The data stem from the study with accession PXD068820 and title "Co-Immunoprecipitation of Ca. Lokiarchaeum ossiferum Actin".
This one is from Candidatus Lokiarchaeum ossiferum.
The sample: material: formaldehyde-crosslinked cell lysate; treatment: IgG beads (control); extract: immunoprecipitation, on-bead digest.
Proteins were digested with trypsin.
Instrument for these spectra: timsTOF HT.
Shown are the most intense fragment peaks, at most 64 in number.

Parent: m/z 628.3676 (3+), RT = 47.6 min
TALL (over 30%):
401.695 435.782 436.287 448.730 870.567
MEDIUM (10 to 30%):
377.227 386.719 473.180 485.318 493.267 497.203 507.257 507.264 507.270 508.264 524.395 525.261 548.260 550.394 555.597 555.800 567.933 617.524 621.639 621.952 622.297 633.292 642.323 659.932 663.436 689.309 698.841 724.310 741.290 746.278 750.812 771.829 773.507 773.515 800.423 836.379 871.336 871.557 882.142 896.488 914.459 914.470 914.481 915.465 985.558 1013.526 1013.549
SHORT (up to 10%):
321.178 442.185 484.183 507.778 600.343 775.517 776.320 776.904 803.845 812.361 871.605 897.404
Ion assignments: 321.178 is y_3 +SSK | 773.515 is y_7 | 870.567 is y_8 +P | 435.782 is y_8^2+ | 485.318 is y_9^2+ +V | 800.423 is b_7 | 914.470 is b_8 +N | 1013.549 is b_9 +V | 507.270 is b_9^2+ | 555.800 is b_10^2+ +P | 448.730 is b_8-18^2+ | 550.394 is int(PIILL)
Proposed peptide: IVRDNTTNVPIILLSSK
Confidence in the match: 90%
Mods: none; Formula: C83H147N23O26; Intensity explained: 27%; Bond coverage: 5 of 16; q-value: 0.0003; Protein match: GTP-binding protein (NEF87_001439, A0ABY6HRF0); Location: 103-119; Organism: Candidatus Lokiarchaeum; Measured neutral mass: 1882.081 Da